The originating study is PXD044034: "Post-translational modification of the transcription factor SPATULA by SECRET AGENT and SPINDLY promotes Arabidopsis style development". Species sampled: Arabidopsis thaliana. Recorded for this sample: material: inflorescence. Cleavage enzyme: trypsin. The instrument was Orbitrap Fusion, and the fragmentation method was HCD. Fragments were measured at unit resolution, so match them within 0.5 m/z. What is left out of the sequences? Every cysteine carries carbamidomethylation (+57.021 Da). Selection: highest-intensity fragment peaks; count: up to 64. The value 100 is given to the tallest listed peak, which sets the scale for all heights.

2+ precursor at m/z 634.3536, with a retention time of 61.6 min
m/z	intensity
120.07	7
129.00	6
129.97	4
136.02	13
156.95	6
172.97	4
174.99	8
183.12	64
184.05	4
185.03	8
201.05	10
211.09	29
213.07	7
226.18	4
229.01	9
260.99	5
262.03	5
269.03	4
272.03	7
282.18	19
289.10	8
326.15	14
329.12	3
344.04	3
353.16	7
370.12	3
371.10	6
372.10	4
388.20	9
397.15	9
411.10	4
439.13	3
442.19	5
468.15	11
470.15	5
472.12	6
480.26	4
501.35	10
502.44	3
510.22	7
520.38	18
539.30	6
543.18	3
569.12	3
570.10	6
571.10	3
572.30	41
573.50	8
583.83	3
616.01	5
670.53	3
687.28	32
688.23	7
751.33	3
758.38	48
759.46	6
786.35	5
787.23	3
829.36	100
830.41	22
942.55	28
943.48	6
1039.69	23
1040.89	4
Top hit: IDPLAADALVNR (confidence 99%)
PTMs: none; Precursor error: -0.4 ppm; Matched intensity: 63%; Bonds covered: 10 of 11; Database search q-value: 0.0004; Measured neutral mass: 1266.693 Da; Order not shown by the fragments: I1-D2
Peak identities:
174.99  y1
201.05  a2
211.09  b2-H2O
229.01  b2
272.03  y2-NH3
289.10  y2
326.15  b3
370.12  y3-H2O
388.20  y3
411.10  a4
439.13  b4
501.35  y4
502.44  y4 M+1
510.22  b5
520.38  y10 2+
572.30  y5
687.28  y6
688.23  y6 M+1
758.38  y7
759.46  y7 M+1
829.36  y8
830.41  y8 M+1
942.55  y9
943.48  y9 M+1
1039.69  y10
1040.89  y10 M+1